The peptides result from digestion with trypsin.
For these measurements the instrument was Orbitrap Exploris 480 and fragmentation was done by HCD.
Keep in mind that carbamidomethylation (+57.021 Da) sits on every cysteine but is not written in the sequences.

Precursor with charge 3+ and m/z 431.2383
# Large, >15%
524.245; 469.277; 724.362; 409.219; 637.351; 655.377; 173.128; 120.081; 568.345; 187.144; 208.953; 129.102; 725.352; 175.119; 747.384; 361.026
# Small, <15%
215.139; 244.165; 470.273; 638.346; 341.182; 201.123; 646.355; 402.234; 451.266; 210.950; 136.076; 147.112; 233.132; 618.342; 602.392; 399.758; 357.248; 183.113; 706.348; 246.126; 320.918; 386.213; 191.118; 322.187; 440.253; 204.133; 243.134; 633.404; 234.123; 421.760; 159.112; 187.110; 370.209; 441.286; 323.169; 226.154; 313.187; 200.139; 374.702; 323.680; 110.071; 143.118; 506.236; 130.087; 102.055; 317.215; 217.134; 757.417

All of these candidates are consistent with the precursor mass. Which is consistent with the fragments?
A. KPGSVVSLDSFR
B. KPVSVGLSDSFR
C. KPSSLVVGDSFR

Pick A, KPGSVVSLDSFR. Matching b and y ions: 10 for A, 7 for B and 6 for C.

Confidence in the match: almost certain, 99%
Ion assignments:
524.245,y4
469.277,b5
724.362,y6
409.219,y3
655.377,b7
173.128,int(SL-CO)
120.081,F immonium
568.345,b6
175.119,y1
638.346,b7-NH3
341.182,int(PGSV)
201.123,int(SL)
646.355,parent²⁺
451.266,b5-H2O
183.113,int(SL-H2O)
706.348,y6-H2O
322.187,y2
440.253,int(PGSVV)
159.112,int(SV-CO)
187.110,int(SV)
370.209,b4
226.154,b2
506.236,y4-H2O